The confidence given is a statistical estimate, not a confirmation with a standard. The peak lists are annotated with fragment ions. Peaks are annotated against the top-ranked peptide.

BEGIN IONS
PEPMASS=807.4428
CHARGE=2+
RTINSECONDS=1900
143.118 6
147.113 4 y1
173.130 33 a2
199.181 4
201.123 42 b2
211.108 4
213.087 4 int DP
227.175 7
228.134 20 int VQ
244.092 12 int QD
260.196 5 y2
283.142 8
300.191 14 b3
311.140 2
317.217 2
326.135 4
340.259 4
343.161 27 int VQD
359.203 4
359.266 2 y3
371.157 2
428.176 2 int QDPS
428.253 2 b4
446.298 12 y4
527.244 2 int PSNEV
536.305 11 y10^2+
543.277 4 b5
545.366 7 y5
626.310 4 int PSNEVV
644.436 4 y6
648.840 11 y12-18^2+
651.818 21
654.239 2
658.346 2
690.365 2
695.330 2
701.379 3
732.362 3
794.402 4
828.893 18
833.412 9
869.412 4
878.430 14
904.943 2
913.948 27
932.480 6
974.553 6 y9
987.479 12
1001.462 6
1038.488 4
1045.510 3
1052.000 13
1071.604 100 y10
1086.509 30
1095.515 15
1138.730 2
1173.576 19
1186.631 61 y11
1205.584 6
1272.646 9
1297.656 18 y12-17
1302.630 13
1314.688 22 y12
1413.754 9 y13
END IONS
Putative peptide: SIVQDPSNEVVSVLK
Match confidence: secure
Also possible: none close
Theoretical neutral mass: 1612.8672 Da | Residues whose order the peaks leave open: S1-I2, S7-E9

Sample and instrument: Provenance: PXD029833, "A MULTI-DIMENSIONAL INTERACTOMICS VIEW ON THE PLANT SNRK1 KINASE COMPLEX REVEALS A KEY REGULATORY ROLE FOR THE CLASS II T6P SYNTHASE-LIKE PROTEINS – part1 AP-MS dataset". Sample from Arabidopsis thaliana. The sample was digested using trypsin.